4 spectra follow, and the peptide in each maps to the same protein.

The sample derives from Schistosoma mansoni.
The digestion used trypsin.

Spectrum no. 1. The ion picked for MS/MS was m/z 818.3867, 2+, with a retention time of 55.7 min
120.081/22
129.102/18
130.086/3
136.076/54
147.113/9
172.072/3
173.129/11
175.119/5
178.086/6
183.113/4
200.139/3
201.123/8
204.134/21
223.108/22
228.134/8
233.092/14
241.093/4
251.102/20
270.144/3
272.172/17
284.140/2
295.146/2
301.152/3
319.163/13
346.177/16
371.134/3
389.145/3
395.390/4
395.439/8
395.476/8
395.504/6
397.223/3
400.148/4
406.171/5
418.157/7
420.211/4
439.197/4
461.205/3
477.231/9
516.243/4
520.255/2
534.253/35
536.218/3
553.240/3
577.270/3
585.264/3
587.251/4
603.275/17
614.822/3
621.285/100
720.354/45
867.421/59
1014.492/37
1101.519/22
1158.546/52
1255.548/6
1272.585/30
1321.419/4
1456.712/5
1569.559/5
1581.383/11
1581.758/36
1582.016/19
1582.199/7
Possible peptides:
#1 YSLNGSFFVSGGTDGK (0.99)
Interpreted peaks: 120.081 -> imm F, 129.102 -> y1-H2O, 130.086 -> y1-NH3, 136.076 -> imm Y, 147.113 -> y1, 172.072 -> int NG, 173.129 -> int SL-CO, 183.113 -> int SL-H2O, 200.139 -> int LN-CO, 201.123 -> int SL, 204.134 -> y2, 223.108 -> a2, 228.134 -> int LN, 233.092 -> b2-H2O, 251.102 -> b2, 295.146 -> int FF, 301.152 -> y3-H2O, 319.163 -> y3, 346.177 -> b3-H2O, 406.171 -> int NGSF, 420.211 -> y4, 439.197 -> int GSFF, 461.205 -> b4-NH3, 477.231 -> y5, 516.243 -> y6-H2O, 534.253 -> y6, 603.275 -> y7-H2O, 621.285 -> y7, 720.354 -> y8, 867.421 -> y9, 1014.492 -> y10, 1101.519 -> y11, 1158.546 -> y12, 1272.585 -> y13

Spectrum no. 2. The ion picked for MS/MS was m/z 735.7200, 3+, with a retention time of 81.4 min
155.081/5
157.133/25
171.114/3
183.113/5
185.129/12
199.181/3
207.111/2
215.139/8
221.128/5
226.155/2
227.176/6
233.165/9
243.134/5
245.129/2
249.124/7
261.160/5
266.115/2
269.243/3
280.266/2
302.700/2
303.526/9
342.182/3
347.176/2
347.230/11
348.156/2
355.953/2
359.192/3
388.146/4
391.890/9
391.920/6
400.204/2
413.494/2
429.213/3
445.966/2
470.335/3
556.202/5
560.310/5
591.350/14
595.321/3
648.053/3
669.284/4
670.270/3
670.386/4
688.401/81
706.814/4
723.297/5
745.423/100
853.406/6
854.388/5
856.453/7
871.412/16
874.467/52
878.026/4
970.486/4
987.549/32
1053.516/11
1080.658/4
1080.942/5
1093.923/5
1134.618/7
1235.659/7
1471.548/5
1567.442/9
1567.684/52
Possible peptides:
#1 AITGNDEGLVTFLEGPPFSLK (0.99)
Interpreted peaks: 155.081 -> int GP, 157.133 -> a2, 171.114 -> int GL, 185.129 -> b2, 215.139 -> int IT, 221.128 -> int TF-CO, 233.165 -> int FL-CO, 243.134 -> int LE, 245.129 -> int PF, 249.124 -> int TF, 261.160 -> int FL, 342.182 -> int PPF, 347.230 -> y3, 388.146 -> int TGND, 429.213 -> int PPFS, 591.350 -> y5, 670.386 -> y6-H2O, 688.401 -> y6, 745.423 -> y7, 853.406 -> b9-H2O, 854.388 -> b9-NH3, 856.453 -> y8-H2O, 871.412 -> b9, 874.467 -> y8, 970.486 -> b10, 987.549 -> y9, 1053.516 -> b11-H2O, 1134.618 -> y10, 1235.659 -> y11

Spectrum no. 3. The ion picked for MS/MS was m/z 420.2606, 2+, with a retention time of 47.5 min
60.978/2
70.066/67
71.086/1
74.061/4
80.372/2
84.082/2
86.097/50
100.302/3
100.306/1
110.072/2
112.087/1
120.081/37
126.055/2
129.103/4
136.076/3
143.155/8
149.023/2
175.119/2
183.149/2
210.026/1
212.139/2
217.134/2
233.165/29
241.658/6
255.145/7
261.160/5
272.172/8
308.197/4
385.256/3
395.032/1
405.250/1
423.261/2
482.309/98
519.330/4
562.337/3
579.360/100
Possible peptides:
#1 IFPPLPR (0.99)
Interpreted peaks: 70.066 -> imm P, 86.097 -> imm L/I, 112.087 -> imm R-NH3, 120.081 -> imm F, 175.119 -> y1, 233.165 -> a2, 241.658 -> y4++, 255.145 -> y2-NH3, 261.160 -> b2, 272.172 -> y2, 308.197 -> int PPL, 385.256 -> y3, 405.250 -> int PPLP, 482.309 -> y4, 562.337 -> y5-NH3, 579.360 -> y5

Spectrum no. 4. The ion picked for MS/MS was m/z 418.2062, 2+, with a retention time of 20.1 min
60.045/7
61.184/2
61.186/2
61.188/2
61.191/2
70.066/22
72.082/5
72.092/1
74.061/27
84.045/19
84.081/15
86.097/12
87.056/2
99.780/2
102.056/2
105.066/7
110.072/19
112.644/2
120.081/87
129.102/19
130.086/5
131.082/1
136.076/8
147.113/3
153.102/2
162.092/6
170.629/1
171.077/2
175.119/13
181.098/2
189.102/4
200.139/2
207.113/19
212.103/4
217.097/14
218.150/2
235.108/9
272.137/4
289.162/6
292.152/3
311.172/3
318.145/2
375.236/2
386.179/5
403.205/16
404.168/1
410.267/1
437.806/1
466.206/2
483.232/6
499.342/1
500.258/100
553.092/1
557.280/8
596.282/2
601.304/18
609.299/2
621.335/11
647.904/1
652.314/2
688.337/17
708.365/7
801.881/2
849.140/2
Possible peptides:
#1 FSTPNNR (0.99)
Interpreted peaks: 60.045 -> imm S, 70.066 -> imm P, 74.061 -> imm T, 87.056 -> imm N, 120.081 -> imm F, 175.119 -> y1, 207.113 -> a2, 212.103 -> int PN, 217.097 -> b2-H2O, 235.108 -> b2, 272.137 -> y2-NH3, 289.162 -> y2, 292.152 -> y5-H2O++, 318.145 -> b3-H2O, 386.179 -> y3-NH3, 403.205 -> y3, 483.232 -> y4-NH3, 500.258 -> y4, 601.304 -> y5, 688.337 -> y6

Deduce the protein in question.
WD-repeat protein, putative (A0A3Q0KHR2).

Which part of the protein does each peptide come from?
IFPPLPR (7-13), AITGNDEGLVTFLEGPPFSLK (161-181), YSLNGSFFVSGGTDGK (196-211), FSTPNNR (332-338).

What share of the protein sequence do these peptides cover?
covered=51; length=620 residues; coverage=8%